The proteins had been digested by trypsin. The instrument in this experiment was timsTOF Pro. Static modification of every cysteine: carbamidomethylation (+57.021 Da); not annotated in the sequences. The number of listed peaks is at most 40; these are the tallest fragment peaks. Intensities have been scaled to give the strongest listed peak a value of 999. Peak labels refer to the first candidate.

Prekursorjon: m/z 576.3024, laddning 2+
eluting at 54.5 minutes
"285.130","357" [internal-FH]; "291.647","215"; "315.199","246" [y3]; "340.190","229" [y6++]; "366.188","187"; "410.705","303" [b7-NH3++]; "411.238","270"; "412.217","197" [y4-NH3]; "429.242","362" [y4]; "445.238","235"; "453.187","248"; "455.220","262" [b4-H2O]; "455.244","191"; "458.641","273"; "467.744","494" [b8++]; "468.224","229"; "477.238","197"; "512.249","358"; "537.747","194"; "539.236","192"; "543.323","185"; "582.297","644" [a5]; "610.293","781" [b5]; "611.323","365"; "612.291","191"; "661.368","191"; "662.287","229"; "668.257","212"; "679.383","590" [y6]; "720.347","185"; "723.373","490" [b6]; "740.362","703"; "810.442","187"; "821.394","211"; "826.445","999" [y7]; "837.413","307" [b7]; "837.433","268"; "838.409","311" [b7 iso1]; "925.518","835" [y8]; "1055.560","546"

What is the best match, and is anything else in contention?
PEVFHLNPAK
Confidence in the match: good, 90%
Alternative assignments: n/a

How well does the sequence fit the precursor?
Calculated m/z 576.3140 implies an error of -20.2 ppm.